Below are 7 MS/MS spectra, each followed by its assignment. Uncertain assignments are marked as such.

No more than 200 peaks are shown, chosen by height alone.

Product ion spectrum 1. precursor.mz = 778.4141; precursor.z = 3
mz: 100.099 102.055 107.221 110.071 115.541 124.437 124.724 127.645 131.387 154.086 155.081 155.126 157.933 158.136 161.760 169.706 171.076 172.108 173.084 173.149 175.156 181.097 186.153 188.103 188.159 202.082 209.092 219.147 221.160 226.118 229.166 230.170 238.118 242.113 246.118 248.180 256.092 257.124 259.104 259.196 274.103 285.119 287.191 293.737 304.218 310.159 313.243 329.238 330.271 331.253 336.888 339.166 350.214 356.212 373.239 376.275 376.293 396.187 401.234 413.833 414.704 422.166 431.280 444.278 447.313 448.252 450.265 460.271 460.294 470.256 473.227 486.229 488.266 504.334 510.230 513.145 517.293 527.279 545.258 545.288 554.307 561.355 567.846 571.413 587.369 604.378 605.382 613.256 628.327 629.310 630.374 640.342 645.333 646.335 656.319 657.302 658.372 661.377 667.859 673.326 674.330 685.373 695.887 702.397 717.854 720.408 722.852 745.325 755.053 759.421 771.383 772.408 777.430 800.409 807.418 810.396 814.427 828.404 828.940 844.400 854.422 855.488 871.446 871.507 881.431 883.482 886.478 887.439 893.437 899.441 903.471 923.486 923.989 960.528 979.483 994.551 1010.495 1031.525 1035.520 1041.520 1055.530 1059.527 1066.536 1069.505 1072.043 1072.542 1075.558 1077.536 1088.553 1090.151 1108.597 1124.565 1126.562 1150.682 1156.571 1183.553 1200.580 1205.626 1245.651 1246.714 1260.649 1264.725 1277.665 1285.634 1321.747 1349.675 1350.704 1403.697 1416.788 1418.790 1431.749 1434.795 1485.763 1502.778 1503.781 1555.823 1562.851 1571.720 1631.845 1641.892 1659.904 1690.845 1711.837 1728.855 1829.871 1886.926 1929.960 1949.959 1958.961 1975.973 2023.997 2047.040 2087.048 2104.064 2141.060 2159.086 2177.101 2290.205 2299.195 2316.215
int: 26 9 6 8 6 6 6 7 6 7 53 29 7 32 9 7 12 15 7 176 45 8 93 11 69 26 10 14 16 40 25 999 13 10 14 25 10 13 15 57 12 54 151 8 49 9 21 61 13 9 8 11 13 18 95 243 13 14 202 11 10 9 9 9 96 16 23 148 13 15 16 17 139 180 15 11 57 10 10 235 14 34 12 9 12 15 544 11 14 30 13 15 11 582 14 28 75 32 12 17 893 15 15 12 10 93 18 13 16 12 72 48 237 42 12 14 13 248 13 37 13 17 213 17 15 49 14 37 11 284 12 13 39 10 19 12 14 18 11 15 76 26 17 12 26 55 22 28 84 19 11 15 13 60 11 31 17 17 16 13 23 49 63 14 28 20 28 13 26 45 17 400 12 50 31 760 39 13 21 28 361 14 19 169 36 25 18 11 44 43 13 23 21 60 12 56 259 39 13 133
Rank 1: unknown
Measured neutral mass: 2332.220 Da

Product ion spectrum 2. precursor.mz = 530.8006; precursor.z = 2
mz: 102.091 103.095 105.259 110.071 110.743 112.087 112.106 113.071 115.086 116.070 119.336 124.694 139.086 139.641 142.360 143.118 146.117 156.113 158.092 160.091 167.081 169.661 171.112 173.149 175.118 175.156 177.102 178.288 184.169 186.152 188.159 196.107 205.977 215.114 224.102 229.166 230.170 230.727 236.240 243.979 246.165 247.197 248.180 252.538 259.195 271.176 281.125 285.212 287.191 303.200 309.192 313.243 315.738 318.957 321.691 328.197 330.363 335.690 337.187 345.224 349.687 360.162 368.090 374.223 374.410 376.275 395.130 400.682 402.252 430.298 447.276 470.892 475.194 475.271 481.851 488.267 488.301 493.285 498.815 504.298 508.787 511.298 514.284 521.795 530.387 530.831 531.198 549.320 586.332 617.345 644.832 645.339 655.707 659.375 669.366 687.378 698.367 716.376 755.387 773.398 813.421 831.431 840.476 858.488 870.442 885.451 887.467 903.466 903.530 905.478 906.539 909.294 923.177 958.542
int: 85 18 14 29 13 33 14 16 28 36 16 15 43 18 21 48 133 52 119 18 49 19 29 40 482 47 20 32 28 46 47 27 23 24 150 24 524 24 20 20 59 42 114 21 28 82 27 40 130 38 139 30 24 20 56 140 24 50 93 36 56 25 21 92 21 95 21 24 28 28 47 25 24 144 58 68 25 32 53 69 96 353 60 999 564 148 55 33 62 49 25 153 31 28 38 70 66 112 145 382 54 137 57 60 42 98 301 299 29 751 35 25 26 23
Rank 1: (tmt)-GSTGP(ox)AGIR, 75%
Measured neutral mass: 1059.587 Da
Assigned peaks: 112.087: immonium R-NH3, 158.092: y1-NH3, 175.118: y1, 230.170: cleaved tag, 259.195: a1, 271.176: y2-NH3, 287.191: b1, 328.197: y3-NH3, 345.224: y3, 374.223: b2, 447.276: a3, 475.271: b3, 514.284: b4-H2O, 521.795: precursor-H2O²⁺, 586.332: y6, 617.345: a5, 645.339: b5, 669.366: y7-H2O, 687.378: y7, 698.367: b6-H2O, 716.376: b6, 755.387: b7-H2O, 773.398: b7

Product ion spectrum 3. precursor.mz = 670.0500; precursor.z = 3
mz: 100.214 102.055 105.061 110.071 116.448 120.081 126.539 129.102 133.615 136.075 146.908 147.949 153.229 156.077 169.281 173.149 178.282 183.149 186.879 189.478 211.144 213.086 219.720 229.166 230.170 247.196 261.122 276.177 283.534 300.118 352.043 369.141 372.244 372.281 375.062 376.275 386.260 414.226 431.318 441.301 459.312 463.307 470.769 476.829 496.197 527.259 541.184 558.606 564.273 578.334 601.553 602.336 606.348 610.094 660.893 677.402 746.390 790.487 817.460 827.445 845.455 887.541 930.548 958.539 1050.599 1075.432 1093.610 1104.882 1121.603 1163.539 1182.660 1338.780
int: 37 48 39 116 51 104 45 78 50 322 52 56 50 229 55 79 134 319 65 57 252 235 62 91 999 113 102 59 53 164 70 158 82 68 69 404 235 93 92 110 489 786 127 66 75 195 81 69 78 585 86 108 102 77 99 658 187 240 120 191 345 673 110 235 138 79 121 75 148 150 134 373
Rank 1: TK(tmt)PDSSIYPLVDSK(tmt), 99%
Modified residues: a TMT 6/10/11-plex tag on K2 and a TMT 6/10/11-plex tag on K14
Formula: C85[13C]8H152N18[15N]2O28
Calculated monoisotopic mass: 2007.1294 Da
From protein: Serine/arginine repetitive matrix protein 2 (Srrm2, Q8BTI8)
Measured neutral mass: 2007.128 Da
Assigned peaks: 136.075: immonium Y, 183.149: int PL-CO, 211.144: int PL, 213.086: int PD, 230.170: cleaved tag, 261.122: int YP, 300.118: int PDS, 376.275: y1, 414.226: b6-H2O²⁺, 431.318: a2, 441.301: b2-H2O, 459.312: b2, 463.307: y2, 470.769: b7-H2O²⁺, 578.334: y3, 677.402: y4, 790.487: y5, 817.460: a6, 827.445: b6-H2O, 845.455: b6, 887.541: y6, 930.548: a7, 958.539: b7, 1050.599: y7, 1093.610: a8, 1121.603: b8

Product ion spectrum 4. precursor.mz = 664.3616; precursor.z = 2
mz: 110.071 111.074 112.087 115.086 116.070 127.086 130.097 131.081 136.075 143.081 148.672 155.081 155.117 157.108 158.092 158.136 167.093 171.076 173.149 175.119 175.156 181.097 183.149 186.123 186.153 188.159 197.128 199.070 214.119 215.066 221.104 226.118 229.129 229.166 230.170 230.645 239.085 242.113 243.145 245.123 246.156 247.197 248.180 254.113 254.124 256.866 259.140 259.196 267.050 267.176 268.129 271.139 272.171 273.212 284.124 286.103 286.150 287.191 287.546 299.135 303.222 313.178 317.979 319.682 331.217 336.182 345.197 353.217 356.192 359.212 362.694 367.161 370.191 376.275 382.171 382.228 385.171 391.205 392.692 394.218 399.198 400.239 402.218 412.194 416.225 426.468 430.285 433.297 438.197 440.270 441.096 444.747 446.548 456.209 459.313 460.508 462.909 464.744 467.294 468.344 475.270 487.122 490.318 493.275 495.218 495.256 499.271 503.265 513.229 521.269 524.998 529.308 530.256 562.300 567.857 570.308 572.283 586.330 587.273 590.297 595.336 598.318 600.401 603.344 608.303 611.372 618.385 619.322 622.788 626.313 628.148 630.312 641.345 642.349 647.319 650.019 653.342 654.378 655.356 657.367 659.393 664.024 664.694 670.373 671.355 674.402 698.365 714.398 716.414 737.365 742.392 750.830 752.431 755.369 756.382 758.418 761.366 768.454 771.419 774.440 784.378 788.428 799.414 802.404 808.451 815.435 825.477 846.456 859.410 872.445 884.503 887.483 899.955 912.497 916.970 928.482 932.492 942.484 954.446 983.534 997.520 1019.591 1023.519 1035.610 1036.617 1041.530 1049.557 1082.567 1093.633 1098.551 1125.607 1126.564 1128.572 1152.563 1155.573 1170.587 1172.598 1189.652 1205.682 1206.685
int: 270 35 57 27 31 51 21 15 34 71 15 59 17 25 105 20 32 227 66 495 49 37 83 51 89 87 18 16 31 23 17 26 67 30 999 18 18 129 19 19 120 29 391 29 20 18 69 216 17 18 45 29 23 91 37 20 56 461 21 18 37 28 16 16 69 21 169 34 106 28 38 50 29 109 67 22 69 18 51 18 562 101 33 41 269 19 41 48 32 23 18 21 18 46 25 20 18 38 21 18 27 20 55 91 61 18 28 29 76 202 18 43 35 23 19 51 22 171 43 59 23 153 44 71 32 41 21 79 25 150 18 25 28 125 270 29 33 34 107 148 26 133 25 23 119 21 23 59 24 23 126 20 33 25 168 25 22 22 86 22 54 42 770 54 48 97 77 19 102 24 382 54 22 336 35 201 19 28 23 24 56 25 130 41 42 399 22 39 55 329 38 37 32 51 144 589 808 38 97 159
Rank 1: (tmt)-GP(ox)P(ox)GTAGIP(ox)GAR, 75%
Measured neutral mass: 1326.709 Da
Assigned peaks: 112.087: immonium R-NH3, 157.108: y1-H2O, 158.092: y1-NH3, 175.119: y1, 229.129: y2-NH3, 230.170: cleaved tag, 242.113: int P(ox)GA, 246.156: y2, 259.196: a1, 284.124: int P(ox)P(ox)G, 286.150: y3-NH3, 287.191: b1, 382.228: b2-H2O, 385.171: int P(ox)P(ox)GT, 399.198: y4-NH3, 400.239: b2, 416.225: y4, 456.209: int P(ox)P(ox)GTA, 464.744: y10²⁺, 513.229: int P(ox)P(ox)GTAG, 521.269: y11²⁺, 529.308: y5, 570.308: b4, 586.330: y6, 653.342: b5-H2O, 655.356: precursor-H2O²⁺, 657.367: y7, 671.355: b5, 714.398: a6, 742.392: b6, 758.418: y8, 771.419: a7, 799.414: b7, 815.435: y9, 884.503: a8, 912.497: b8, 928.482: y10, 1023.519: y11-H2O, 1041.530: y11, 1082.567: b10

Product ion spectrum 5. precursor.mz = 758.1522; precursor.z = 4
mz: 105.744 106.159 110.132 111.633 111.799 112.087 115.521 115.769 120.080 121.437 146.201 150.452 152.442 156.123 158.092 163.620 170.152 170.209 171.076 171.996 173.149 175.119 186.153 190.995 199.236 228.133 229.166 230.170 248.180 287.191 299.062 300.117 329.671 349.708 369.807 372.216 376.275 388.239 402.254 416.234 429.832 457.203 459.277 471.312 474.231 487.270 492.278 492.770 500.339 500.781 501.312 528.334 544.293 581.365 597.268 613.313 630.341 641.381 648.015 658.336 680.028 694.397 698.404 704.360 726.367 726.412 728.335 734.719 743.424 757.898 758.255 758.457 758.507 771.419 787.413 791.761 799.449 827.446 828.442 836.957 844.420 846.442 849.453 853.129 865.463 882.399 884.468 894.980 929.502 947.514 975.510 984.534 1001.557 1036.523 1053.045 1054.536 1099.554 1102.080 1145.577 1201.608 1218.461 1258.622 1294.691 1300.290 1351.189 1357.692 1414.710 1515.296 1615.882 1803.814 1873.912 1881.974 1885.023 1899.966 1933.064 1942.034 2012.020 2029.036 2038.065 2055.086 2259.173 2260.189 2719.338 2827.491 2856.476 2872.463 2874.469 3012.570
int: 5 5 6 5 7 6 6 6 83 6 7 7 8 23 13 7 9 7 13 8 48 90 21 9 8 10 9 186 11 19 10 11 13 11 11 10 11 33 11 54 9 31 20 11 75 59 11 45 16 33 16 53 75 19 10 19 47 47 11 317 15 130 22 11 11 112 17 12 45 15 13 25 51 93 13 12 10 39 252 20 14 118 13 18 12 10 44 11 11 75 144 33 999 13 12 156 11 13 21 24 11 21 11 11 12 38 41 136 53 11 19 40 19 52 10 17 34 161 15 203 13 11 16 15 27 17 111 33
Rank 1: (tmt)-GEAGNIGFP(ox)GP(ox)K(tmt)GPSGDP(ox)GK(tmt)P(ox)GER, 75%
Measured neutral mass: 3028.580 Da
Assigned peaks: 112.087: immonium R-NH3, 120.080: immonium F, 158.092: y1-NH3, 171.076: int P(ox)G, 175.119: y1, 228.133: int NI, 230.170: cleaved tag, 287.191: b1, 300.117: int P(ox)GE, 388.239: a2, 416.234: b2, 457.203: y4-NH3, 459.277: a3, 471.312: int P(ox)K(tmt), 474.231: y4, 487.270: b3, 492.278: y7-H2O²⁺, 492.770: y7-NH3²⁺, 528.334: int GP(ox)K(tmt), 544.293: b4, 630.341: a5, 641.381: int P(ox)GP(ox)K(tmt), 648.015: y15³⁺, 658.336: b5, 698.404: int P(ox)GP(ox)K(tmt)G, 734.719: y17³⁺, 743.424: a6, 771.419: b6, 827.446: int P(ox)GK(tmt)P(ox)GE, 828.442: b7, 836.957: b13²⁺, 947.514: a8, 975.510: b8, 984.534: y7-NH3, 1001.557: y7, 1099.554: y8-NH3, 1145.577: b10, 1258.622: b11, 1357.692: y11, 1414.710: y12, 1515.296: precursor²⁺, 1615.882: b12, 1885.023: y14, 1942.034: y15, 2012.020: b17-NH3, 2029.036: b17, 2038.065: y16-NH3, 2055.086: y16, 2259.173: y18, 2260.189: y18 13C

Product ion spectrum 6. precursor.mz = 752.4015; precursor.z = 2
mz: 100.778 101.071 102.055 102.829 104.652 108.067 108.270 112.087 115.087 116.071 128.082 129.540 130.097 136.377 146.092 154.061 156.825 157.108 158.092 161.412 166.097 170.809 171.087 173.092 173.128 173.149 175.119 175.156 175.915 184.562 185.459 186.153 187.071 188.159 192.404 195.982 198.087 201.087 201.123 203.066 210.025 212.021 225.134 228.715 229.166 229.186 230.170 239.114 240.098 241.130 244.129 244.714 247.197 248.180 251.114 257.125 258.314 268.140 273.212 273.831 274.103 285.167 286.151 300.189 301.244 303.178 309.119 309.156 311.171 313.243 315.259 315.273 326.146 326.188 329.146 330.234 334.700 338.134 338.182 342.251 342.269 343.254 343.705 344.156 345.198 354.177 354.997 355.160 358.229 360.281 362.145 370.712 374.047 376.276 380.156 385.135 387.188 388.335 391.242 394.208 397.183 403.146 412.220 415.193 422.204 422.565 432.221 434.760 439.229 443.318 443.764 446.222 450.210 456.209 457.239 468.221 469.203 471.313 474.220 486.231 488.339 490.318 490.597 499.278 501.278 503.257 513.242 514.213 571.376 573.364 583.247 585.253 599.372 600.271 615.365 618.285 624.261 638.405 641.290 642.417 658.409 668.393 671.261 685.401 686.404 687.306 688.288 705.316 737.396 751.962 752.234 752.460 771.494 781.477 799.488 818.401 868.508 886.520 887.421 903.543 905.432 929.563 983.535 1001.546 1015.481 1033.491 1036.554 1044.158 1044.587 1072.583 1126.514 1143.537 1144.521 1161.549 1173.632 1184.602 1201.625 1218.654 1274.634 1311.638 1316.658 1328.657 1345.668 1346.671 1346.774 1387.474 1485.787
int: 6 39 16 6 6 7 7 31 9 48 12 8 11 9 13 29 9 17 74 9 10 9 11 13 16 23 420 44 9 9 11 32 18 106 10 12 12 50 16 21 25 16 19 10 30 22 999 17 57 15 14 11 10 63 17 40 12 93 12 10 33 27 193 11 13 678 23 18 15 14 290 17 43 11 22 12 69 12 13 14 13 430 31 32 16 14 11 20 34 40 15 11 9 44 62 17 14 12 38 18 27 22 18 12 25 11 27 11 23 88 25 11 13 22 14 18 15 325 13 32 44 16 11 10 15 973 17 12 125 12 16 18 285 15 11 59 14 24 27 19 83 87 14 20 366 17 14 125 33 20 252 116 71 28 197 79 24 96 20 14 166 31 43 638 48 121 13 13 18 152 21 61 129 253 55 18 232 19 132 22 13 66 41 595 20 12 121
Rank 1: (tmt)-LQQSISDAEQR, 99%
Modified residues: a TMT 6/10/11-plex tag on the N-terminus
Formula: C59[13C]4H107N18[15N]O23
Calculated monoisotopic mass: 1502.7892 Da
From protein: Keratin, type II cytoskeletal 1 (KRT1, P04264)
Measured neutral mass: 1502.788 Da
Assigned peaks: 101.071: immonium Q, 102.055: immonium E, 112.087: immonium R-NH3, 157.108: y1-H2O, 158.092: y1-NH3, 173.092: int AE-CO, 173.128: int SI-CO, 175.119: y1, 187.071: int DA, 201.087: int AE, 201.123: int SI, 203.066: int SD, 230.170: cleaved tag, 257.125: int QQ, 274.103: int SDA, 285.167: y2-H2O, 286.151: y2-NH3, 303.178: y2, 315.259: a1, 329.146: int AEQ, 343.254: b1, 344.156: y6-H2O²⁺, 387.188: int ISDA, 403.146: int SDAE, 415.193: y3-NH3, 432.221: y3, 443.318: a2, 457.239: int QQSI, 471.313: b2, 486.231: y4-NH3, 503.257: y4, 571.376: a3, 599.372: b3, 600.271: y5-H2O, 618.285: y5, 658.409: a4, 668.393: b4-H2O, 686.404: b4, 687.306: y6-H2O, 688.288: y6-NH3, 705.316: y6, 771.494: a5, 781.477: b5-H2O, 799.488: b5, 818.401: y7, 868.508: b6-H2O, 886.520: b6, 887.421: y8-H2O, 905.432: y8, 983.535: b7-H2O, 1001.546: b7, 1015.481: y9-H2O, 1033.491: y9, 1044.587: a8, 1072.583: b8, 1143.537: y10-H2O, 1144.521: y10-NH3, 1161.549: y10, 1173.632: a9, 1184.602: b9-NH3, 1201.625: b9

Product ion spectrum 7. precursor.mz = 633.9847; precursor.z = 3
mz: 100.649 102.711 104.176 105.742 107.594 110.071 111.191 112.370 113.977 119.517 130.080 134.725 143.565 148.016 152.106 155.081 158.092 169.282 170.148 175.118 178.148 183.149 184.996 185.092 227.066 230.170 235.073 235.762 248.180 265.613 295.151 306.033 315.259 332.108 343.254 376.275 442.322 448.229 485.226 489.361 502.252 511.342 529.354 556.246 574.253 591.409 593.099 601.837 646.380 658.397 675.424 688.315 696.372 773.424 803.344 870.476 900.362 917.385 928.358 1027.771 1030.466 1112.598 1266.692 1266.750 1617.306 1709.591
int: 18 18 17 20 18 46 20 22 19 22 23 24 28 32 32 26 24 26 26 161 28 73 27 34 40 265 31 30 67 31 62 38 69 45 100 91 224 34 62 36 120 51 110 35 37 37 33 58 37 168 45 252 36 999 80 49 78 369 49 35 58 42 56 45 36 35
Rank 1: (tmt)-LVSEDPINDGEW(kyn)HR, 90%
Modified residues: a TMT 6/10/11-plex tag on the N-terminus and oxidation to kynurenine on W12
Formula: C79[13C]4H127N22[15N]O28
Calculated monoisotopic mass: 1898.9325 Da
From protein: Basement membrane-specific heparan sulfate proteoglycan core protein (Hspg2, E9PZ16)
Measured neutral mass: 1898.932 Da
Assigned peaks: 110.071: immonium H, 158.092: y1-NH3, 175.118: y1, 230.170: cleaved tag, 295.151: y2-NH3, 315.259: a1, 332.108: int SED, 343.254: b1, 442.322: b2, 485.226: y3-NH3, 502.252: y3, 511.342: b3-H2O, 529.354: b3, 658.397: b4, 688.315: y5, 773.424: b5, 803.344: y6, 870.476: b6, 900.362: y7-NH3, 917.385: y7, 1030.466: y8

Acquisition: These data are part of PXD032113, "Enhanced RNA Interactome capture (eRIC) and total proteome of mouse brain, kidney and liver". The specimen is from Mus musculus. The digesting enzyme was trypsin. MS instrument: Orbitrap Fusion Lumos.